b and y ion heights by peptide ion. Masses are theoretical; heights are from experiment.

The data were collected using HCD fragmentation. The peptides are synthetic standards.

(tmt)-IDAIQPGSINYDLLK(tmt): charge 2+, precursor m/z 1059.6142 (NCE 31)
343.2543	18	b1
376.2757	37	y1
458.2812	43	b2
489.3598	14	y2
529.3184	35	b3
602.4438	40	y3
642.4024	57	b4
674.8873	6	y10^2+
717.4708	10	y4
770.4610	100	b5
880.5341	5	y5
924.5352	4	b7
994.5771	11	y6
1011.5672	5	b8
1107.6611	5	y7
1124.6512	4	b9
1194.6931	3	y8
1251.7146	4	y9
1348.7673	47	y10
1476.8259	4	y11
1516.7845	3	b12
1660.9471	3	y13

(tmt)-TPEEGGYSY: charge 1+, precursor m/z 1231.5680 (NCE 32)
269.1132	5	y2
331.2179	100	b1
432.1765	1	y3
546.2195	1	y5
557.3132	39	b3
675.2620	5	y6
686.3558	50	b4
743.3773	23	b5
800.3987	39	b6
804.3046	1	y7
901.3574	67	y8
963.4621	37	b7
1050.4941	26	b8

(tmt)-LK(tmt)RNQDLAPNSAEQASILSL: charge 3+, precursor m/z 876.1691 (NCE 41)
132.1019	9	y1
219.1339	23	y2
332.2180	2	y3
343.2543	4	b1
428.8103	3	b3^2+
485.8317	3	b4^2+
549.8610	6	b5^2+
607.3745	100	b6^2+
663.9165	32	b7^2+
699.4351	85	b8^2+
747.9615	6	b9^2+
804.9829	50	b10^2+
848.4990	38	b11^2+
856.6133	2	b3
884.0175	28	b12^2+
948.5388	53	b13^2+
970.6562	1	b4
1012.5681	16	b14^2+
1048.0867	4	b15^2+
1091.6027	3	b16^2+
1213.7417	12	b6
1326.8258	4	b7
1397.8629	7	b8

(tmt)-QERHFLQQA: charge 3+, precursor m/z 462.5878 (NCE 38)
120.0811	31	imm. F
218.1135	4	y2
322.1899	16	b3^2+
358.2288	3	b1
390.7193	67	b4^2+
464.2535	100	b5^2+
487.2714	6	b2
520.7956	49	b6^2+
584.8249	36	b7^2+
643.3725	11	b3
648.8541	2	b8^2+
780.4314	3	b4
927.4998	2	b5
1040.5839	2	b6

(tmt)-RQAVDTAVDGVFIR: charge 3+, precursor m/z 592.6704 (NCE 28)
175.1190	3	y1
400.2348	23	b5^2+
450.7587	2	b6^2+
486.2772	5	b7^2+
535.8114	3	b8^2+
591.3613	7	y5
593.3249	100	b9^2+
621.8356	2	b10^2+
671.3698	3	b11^2+
706.3882	4	y6
744.9041	2	b12^2+
805.4567	2	y7
977.5414	4	y9

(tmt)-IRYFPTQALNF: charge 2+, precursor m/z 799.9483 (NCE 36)
166.0863	9	y1
280.1292	11	y2
343.2543	3	b1
453.7736	7	b5^2+
499.3554	6	b2
504.2974	10	b6^2+
568.3267	100	b7^2+
603.8453	74	b8^2+
660.3873	21	b9^2+
662.4187	3	b3
717.4088	17	b10^2+
809.4871	12	b4
1007.5876	13	b6
1135.6461	20	b7
1206.6832	25	b8
1256.6422	2	y10
1319.7673	7	b9

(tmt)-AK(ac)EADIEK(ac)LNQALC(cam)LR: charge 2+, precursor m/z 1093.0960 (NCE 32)
175.1190	29	y1
288.2030	6	y2
301.2073	33	b1
448.2337	13	y3
471.3128	44	b2
561.3177	9	y4
599.8295	9	b8^2+
600.3555	51	b3
632.3549	9	y5
671.3926	21	b4
760.4134	10	y6
777.4222	11	b11^2+
786.4195	100	b5
812.9408	8	b12^2+
874.4564	22	y7
899.5035	25	b6
987.5404	16	y8
1028.5461	28	b7
1157.6460	26	y9
1198.6517	23	b8
1286.6885	20	y10
1311.7357	14	b9
1399.7726	35	y11
1425.7787	7	b10
1514.7996	8	y12
1585.8367	16	y13
1714.8793	7	y14

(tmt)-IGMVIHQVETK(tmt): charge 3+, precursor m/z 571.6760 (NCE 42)
343.2543	11	b1
376.2757	30	y1
400.2757	21	b2
440.7675	10	b6^2+
477.3234	41	y2
485.7796	2	y6^2+
504.7967	8	b7^2+
531.3162	78	b3
606.3660	43	y3
630.3846	100	b4
705.4344	34	y4
743.4687	54	b5
833.4930	10	y5
880.5276	4	b6
970.5519	2	y6

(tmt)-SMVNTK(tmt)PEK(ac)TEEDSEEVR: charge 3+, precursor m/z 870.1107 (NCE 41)
175.1190	77	y1
274.1874	86	y2
317.2022	72	b1
403.2299	23	y3
448.2427	65	b2
532.2725	6	y4
547.3112	35	b3
560.3334	49	b6^2+
619.3046	100	y5
661.3541	33	b4
673.3812	13	b8^2+
758.4339	9	b9^2+
762.4017	19	b5
808.9578	7	b10^2+
863.3741	15	y7
923.9652	5	y13^2+
992.4167	8	y8
995.5138	6	b13^2+
1093.4644	7	y9
1103.5511	6	b15^2+
1263.5699	11	y10
1489.6653	24	y12